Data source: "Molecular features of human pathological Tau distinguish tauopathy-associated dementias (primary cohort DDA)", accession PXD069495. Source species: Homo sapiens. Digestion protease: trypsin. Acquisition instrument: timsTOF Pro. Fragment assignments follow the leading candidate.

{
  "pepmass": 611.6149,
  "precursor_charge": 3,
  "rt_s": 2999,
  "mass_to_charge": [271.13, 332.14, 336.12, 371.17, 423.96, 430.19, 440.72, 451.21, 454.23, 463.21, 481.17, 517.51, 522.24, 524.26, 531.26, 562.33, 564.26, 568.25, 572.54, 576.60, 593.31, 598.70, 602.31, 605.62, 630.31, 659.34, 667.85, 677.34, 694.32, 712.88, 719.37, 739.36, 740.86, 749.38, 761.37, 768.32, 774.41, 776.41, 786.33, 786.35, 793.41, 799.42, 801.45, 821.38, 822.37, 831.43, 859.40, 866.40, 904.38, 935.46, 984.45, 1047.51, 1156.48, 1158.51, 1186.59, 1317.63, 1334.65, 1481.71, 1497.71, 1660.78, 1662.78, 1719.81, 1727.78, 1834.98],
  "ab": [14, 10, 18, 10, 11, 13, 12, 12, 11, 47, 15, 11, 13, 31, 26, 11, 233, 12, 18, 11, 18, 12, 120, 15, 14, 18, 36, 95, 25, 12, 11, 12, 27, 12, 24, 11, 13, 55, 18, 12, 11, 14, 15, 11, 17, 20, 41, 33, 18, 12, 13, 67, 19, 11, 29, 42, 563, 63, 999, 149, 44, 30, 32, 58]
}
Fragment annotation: [(463.21, "y3+"), (564.26, "y4+"), (677.34, "y5+"), (776.41, "y6+"), (1047.51, "y8+"), (524.26, "y8++"), (602.31, "y9++"), (1334.65, "y10+"), (1497.71, "y11+"), (1660.78, "y12+"), (859.40, "y13++"), (336.12, "b3+"), (786.33, "b6+"), (1156.48, "b9+"), (332.14, "y2-NH3+"), (659.34, "y5-H2O+"), (1186.59, "y9-NH3+"), (593.31, "y9-H2O++"), (1317.63, "y10-NH3+"), (740.86, "y11-NH3++"), (822.37, "y12-NH3++"), (481.17, "b4-H2O+"), (768.32, "b6-H2O+"), (605.62, "p-H2O+++"), (451.21, "int. YMR")]
Match: DGYYMRPC[Propionamide]VLTNC[Propionamide]R (99%)
Modifications: propionamide on C8 and propionamide on C13
Monoisotopic mass: 1831.8168 Da
Error: +3.3 ppm
Bonds covered: 10 of 13
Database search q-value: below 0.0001
Source protein: 4-trimethylaminobutyraldehyde dehydrogenase (ALDH9A1, P49189)
Position in protein: 369-382
Order not shown by the fragments: P7-C8, N12-R14